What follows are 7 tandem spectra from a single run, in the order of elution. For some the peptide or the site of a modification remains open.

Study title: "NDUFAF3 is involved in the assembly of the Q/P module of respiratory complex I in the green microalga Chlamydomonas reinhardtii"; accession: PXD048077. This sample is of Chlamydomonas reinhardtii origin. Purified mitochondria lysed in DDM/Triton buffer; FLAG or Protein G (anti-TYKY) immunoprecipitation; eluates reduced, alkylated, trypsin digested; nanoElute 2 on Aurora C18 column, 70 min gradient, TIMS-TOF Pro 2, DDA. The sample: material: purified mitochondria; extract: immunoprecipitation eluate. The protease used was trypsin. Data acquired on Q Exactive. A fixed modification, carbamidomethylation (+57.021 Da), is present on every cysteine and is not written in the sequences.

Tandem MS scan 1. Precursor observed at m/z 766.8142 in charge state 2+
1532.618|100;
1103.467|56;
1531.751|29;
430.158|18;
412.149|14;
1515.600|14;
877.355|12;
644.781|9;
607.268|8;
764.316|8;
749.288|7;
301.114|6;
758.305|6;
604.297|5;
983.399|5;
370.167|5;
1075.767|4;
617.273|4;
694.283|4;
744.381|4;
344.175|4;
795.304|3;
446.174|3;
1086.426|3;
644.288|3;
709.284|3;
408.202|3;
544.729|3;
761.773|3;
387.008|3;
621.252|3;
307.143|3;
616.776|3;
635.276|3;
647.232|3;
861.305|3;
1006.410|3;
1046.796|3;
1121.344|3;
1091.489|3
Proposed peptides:
* EN(+0.98)GQPQNCGGQ(+0.98)WR [55%]
Assignments:
mz,ion
301.11,int. N(+0.98)GQ
344.18,y(2)-NH3
412.15,b(4)-H2O
430.16,b(4)
644.78,y(11) 2+
758.31,parent-NH3 2+
764.32,y(6)
1006.41,y(8)
1086.43,y(9)-NH3
1103.47,y(9)
1532.62,parent

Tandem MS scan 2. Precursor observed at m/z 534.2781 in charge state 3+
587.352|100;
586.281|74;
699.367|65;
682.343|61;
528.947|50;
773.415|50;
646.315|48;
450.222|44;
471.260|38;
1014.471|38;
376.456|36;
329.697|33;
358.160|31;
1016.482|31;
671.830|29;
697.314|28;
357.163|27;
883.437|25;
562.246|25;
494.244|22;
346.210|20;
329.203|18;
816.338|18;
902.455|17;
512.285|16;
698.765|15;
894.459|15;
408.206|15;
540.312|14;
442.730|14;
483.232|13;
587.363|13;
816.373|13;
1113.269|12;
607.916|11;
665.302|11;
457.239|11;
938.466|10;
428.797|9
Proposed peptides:
* NKLN(+0.98)DLEDALQQAK [70%]
* N(+0.98)KLNDLEDALQQAK [30%]
The doubt is over which residue is modified.
Assignments (top candidate):
mz,ion
329.70,y(6) 2+
346.21,y(3)
358.16,int. DLE
442.73,y(8)-H2O 2+
457.24,y(4)-NH3
471.26,b(4)
586.28,b(5)
587.35,y(5)
682.34,b(6)-NH3
699.37,b(6)
773.42,y(7)
902.46,y(8)
1014.47,b(9)

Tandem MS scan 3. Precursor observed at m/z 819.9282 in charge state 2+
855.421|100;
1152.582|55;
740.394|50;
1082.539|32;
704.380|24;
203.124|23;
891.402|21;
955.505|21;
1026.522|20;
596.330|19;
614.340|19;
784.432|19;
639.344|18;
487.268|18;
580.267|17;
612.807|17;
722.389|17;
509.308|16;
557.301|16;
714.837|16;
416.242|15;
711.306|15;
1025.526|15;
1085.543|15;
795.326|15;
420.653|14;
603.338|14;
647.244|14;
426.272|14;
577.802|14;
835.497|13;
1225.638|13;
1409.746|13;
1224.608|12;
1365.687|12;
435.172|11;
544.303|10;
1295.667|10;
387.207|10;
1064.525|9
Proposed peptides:
* MVLAAAGAVN(+0.98)HDELVK [55%]
Assignments:
mz,ion
203.12,a(2)
557.30,b(6)
596.33,b(7)-H2O
603.34,y(5)
612.81,y(12) 2+
614.34,b(7)
722.39,y(6)-H2O
740.39,y(6)
784.43,b(9)
855.42,y(7)
1025.53,y(9)
1064.53,y(10)-H2O
1082.54,y(10)
1224.61,y(12)
1295.67,y(13)

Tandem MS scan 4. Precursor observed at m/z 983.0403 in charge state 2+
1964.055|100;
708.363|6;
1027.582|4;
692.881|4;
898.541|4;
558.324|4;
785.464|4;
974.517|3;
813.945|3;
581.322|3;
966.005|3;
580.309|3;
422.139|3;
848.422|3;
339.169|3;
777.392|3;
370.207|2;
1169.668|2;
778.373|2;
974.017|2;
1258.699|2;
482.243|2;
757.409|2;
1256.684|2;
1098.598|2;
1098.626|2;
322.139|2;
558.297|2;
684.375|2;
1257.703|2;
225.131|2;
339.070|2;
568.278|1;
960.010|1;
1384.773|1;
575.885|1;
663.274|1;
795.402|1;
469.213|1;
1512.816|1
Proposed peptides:
* LQQQVQRGPGSARQPTGR via the M+1 peak [60%]
Assignments:
mz,ion
370.21,b(3)
558.30,y(5)
580.31,b(5)-NH3
684.38,y(13) 2+
708.36,b(6)-NH3
974.02,parent-NH3 2+
974.52,parent-NH3 2+ iso1
1964.06,parent

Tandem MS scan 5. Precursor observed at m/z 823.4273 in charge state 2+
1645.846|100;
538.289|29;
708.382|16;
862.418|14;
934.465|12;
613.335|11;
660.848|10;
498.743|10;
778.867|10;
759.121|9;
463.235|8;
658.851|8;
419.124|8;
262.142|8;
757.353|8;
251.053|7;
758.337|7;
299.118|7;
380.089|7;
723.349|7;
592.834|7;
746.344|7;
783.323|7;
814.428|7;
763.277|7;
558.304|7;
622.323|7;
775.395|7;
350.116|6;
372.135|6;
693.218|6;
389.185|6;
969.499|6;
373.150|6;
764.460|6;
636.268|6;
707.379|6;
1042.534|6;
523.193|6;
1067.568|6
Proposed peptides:
* TEVSNN(+0.98)HVLIYLDK [55%]
* TEVSN(+0.98)NHVLIYLDK [30%]
The doubt is over which residue is modified.
Assignments (top candidate):
mz,ion
262.14,y(2)
538.29,y(4)
558.30,y(9) 2+
658.85,y(11) 2+
708.38,y(12) 2+
764.46,y(6)
783.32,b(7)
814.43,parent-H2O 2+
1645.85,parent

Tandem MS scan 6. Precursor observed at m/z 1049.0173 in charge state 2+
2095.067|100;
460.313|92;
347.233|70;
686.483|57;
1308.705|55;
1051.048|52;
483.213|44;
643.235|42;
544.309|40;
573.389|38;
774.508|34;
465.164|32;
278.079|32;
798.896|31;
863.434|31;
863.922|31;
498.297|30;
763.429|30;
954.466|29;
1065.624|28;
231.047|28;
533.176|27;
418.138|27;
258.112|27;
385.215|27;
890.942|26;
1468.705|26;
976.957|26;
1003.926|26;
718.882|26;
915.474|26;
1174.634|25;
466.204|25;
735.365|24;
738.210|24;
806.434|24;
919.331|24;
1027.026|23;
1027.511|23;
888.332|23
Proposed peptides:
* QEIECQNQ(+0.98)EYSLLLSIK via the M+1 peak [85%]
Modifications: deamidation on Q8 | Formula: C90H146N22O33S
Assignments:
mz,ion
258.11,b(2)
347.23,y(3)
418.14,int. ECQ
460.31,y(4)
483.21,b(4)-NH3
573.39,y(5)
643.24,b(5)-NH3
686.48,y(6)
718.88,y(12) 2+
798.90,y(13) 2+
863.43,y(14) 2+
1065.62,y(9)
1308.71,y(11)

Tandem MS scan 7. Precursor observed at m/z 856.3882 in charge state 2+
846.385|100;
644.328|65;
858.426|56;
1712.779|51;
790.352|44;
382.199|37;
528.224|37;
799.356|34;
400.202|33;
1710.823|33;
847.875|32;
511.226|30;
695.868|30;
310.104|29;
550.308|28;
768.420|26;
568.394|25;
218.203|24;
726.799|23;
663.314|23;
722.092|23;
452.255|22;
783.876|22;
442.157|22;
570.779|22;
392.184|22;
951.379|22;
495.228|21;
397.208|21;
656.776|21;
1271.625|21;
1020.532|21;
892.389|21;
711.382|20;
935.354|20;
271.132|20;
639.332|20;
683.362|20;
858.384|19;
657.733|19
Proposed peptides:
* NPDDPDTVDVIMHML [90%]
Modifications: none | Formula: C72H114N18O26S2 | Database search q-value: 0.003
Assignments:
mz,ion
310.10,b(3)-NH3
400.20,y(3)
442.16,b(4)
644.33,y(5)
847.88,parent-NH3 2+
858.43,y(7)
951.38,b(9)-H2O